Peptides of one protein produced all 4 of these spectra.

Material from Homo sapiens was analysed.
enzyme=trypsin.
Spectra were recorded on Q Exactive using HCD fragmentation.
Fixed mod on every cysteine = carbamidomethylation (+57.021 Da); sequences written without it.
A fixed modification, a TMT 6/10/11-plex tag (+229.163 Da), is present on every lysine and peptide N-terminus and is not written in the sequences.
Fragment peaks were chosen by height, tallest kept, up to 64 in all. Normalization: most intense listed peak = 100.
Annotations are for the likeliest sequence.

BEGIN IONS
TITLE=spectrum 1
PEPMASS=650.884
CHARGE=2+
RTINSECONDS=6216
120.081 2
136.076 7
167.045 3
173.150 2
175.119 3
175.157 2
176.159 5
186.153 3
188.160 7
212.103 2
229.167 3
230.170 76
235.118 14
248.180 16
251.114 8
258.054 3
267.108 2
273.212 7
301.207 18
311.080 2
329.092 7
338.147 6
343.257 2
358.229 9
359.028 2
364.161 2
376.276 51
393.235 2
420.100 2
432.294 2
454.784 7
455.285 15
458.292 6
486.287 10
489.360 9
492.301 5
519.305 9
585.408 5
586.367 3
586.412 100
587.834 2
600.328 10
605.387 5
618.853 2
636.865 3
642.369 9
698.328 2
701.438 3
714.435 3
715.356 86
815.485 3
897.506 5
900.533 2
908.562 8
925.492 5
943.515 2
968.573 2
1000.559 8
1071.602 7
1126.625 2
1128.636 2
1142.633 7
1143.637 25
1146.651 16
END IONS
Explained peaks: 230.17 cleaved tag, 273.21 a1, 301.21 b1, 358.23 b2, 376.28 y1, 458.29 a3, 486.29 b3, 489.36 y2, 586.41 y3, 600.33 b4, 642.37 prec-NH3++, 698.33 b5-NH3, 701.44 y4, 715.36 b5, 815.49 y5, 925.49 b7, 1000.56 y7
Sequences that fit:
1. AGQNDPLK | 0.99

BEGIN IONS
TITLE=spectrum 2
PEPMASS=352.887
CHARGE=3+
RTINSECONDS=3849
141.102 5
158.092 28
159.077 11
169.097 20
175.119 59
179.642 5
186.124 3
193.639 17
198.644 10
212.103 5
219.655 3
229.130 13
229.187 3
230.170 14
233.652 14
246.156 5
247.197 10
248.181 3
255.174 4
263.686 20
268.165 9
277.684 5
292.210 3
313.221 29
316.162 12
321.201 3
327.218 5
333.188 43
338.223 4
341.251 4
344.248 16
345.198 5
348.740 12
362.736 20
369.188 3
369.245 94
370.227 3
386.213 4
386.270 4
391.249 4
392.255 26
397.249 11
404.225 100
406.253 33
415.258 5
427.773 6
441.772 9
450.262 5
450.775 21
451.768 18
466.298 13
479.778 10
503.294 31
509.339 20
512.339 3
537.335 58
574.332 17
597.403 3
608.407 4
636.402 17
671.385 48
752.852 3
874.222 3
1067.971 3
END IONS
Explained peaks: 141.10 internal-PA-CO, 158.09 y1-NH3, 159.08 internal-AS, 169.10 internal-PA, 175.12 y1, 193.64 b1++, 229.13 y2-NH3, 230.17 cleaved tag, 233.65 b2-NH3++, 246.16 y2, 268.17 internal-PAV, 277.68 b3++, 316.16 y3-NH3, 327.22 b4++, 333.19 y3, 362.74 b5++, 386.21 y4-H2O, 386.27 b1, 397.25 b6-H2O++, 404.23 y4, 406.25 b6++, 441.77 b7++, 466.30 b2-NH3, 503.29 y5, 537.34 b3-NH3, 574.33 y6, 636.40 b4-NH3, 671.39 y7
Sequences that fit:
1. RPAVASAR | 0.99

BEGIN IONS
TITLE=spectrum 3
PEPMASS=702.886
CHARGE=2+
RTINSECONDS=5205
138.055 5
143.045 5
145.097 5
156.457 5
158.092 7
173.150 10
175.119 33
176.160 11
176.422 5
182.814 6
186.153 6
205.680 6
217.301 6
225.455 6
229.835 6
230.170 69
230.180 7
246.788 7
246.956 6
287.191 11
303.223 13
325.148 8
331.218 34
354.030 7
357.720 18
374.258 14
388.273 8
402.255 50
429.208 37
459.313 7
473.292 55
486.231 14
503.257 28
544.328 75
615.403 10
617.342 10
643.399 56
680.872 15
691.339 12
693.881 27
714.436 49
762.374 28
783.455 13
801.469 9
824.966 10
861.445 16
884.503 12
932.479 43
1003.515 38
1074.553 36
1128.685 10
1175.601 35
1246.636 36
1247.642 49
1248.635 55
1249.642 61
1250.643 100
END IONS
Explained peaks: 158.09 y1-NH3, 175.12 y1, 230.17 cleaved tag, 303.22 a1, 331.22 b1, 374.26 a2, 402.26 b2, 429.21 y4-NH3, 473.29 b3, 486.23 y5-NH3, 503.26 y5, 544.33 b4, 615.40 a5, 643.40 b5, 691.34 y7, 693.88 prec-H2O++, 714.44 b6, 762.37 y8, 783.46 b7-H2O, 801.47 b7, 861.45 y9, 884.50 b8-H2O, 932.48 y10, 1003.52 y11, 1074.55 y12
Sequences that fit:
1. TAAAVASTGPSSR | 0.99

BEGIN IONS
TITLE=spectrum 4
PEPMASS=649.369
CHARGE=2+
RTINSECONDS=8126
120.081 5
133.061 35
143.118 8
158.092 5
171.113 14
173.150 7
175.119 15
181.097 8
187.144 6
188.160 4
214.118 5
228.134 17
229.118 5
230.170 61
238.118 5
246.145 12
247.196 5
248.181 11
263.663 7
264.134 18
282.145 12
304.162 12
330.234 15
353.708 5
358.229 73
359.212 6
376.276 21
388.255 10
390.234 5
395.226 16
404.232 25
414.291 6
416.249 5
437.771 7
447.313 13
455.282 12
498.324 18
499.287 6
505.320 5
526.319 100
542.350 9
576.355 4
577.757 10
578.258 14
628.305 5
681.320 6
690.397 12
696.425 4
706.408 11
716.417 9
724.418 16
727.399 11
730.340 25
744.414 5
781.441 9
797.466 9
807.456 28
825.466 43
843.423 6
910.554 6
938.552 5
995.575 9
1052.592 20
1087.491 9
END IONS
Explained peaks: 133.06 y1, 143.12 internal-IG-CO, 171.11 internal-IG, 228.13 y2-H2O, 229.12 y2-NH3, 230.17 cleaved tag, 246.15 y2, 330.23 a1, 358.23 b1, 455.28 b2, 498.32 a3, 526.32 b3, 696.43 a5, 706.41 b5-H2O, 724.42 b5, 797.47 a6, 807.46 b6-H2O, 825.47 b6, 910.55 a7, 938.55 b7, 995.58 b8, 1052.59 b9
Sequences that fit:
1. QPAPTTIGGLN | 0.99

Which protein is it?
Microtubule-associated protein 4 (MAP4, P27816).

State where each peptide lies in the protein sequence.
AGQNDPLK (166-173), QPAPTTIGGLN (727-737), RPAVASAR (755-762), TAAAVASTGPSSR (812-824).

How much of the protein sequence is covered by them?
In residues: 40 of 1152, or 3%.